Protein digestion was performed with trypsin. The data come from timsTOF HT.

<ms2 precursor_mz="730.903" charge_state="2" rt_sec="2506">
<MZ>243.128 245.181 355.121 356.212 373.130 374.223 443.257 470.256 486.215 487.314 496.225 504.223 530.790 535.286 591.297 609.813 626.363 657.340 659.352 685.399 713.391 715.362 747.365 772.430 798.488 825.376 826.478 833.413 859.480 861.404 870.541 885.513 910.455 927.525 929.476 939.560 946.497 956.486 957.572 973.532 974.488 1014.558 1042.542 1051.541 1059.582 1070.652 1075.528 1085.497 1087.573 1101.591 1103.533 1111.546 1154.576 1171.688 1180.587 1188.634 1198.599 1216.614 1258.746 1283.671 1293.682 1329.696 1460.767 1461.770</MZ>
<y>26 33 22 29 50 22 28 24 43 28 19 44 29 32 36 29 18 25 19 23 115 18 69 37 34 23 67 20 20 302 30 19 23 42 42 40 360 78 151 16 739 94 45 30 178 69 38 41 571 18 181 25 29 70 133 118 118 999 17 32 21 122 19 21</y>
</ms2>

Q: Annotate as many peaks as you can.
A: 374.223 = y3 +ELL | 487.314 = y4 +I | 870.541 = y7 +RNI | 957.572 = y8 +S | 1070.652 = y9 +L | 1171.688 = y10 +T | 1258.746 = y11 +S | 504.223 = b5 | 747.365 = b7 +SR | 861.404 = b8 +N | 974.488 = b9 +I | 1087.573 = b10 +I | 1216.614 = b11 +E | 1329.696 = b12 +L | 356.212 = y3-H2O | 939.560 = y8-H2O | 373.130 = b4-H2O | 486.215 = b5-H2O | 956.486 = b9-H2O | 535.286 = b10-H2O^2+ | 1198.599 = b11-H2O | 833.413 = a8 | 946.497 = a9 | 1059.582 = a10

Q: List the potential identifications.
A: DSSTLSRNIIELL
Est. probability: 99%

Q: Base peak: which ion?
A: m/z 1216.614 represents b11, namely the first 11 residues (DSSTLSRNIIE), charge 1+.

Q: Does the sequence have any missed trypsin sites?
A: The count is 1, after R7.